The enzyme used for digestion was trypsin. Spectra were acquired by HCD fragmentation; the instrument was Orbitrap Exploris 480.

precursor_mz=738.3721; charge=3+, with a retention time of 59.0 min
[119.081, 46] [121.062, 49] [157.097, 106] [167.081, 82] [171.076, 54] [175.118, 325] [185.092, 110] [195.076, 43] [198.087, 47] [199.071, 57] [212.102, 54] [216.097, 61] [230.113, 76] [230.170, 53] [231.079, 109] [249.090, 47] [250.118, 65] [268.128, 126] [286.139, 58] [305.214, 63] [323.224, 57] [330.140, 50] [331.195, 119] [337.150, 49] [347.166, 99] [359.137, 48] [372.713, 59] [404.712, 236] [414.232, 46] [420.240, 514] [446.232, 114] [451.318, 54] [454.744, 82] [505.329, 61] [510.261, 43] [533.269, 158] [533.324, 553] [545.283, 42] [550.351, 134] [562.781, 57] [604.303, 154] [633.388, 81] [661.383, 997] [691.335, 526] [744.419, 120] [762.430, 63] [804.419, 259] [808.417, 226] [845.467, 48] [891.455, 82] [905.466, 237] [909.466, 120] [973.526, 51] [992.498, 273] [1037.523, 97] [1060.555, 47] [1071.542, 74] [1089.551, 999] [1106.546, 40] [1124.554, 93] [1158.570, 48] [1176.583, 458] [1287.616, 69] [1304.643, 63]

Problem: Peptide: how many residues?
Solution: The peptide is 18 residues long.

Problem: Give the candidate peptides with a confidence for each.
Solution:
1. (tmtpro)-DIQM(ox)TQSPSTLSASVGDR (confidence 0.99)

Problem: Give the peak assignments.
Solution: 157.097: internal-VG | 167.081: internal-SP-H2O | 175.118: y1 | 185.092: internal-SP | 198.087: internal-QS-H2O | 212.102: internal-TQ-H2O | 216.097: internal-QS | 230.113: internal-TQ | 231.079: internal-M(ox)T-H2O | 249.090: internal-M(ox)T | 268.128: internal-PST-H2O | 286.139: internal-PST | 305.214: tag ion | 330.140: y3-NH3 | 347.166: y3 | 420.240: b1 | 446.232: y4 | 505.329: a2 | 533.269: y5 | 533.324: b2 | 545.283: y11(2+) | 604.303: y6 | 633.388: a3 | 661.383: b3 | 691.335: y7 | 744.419: b4-CH4SO | 804.419: y8 | 808.417: b4 | 845.467: b5-CH4SO | 891.455: b5-H2O | 905.466: y9 | 909.466: b5 | 973.526: b6-CH4SO | 992.498: y10 | 1037.523: b6 | 1060.555: b7-CH4SO | 1071.542: y11-H2O | 1089.551: y11 | 1106.546: b7-H2O | 1124.554: b7 | 1158.570: y12-H2O | 1176.583: y12 | 1287.616: y13-NH3 | 1304.643: y13

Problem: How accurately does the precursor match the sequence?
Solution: Using the theoretical m/z of 738.3728, one obtains an error of -1.0 ppm.

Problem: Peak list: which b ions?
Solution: b1, b2, b3, b4, b5, b6 and b7.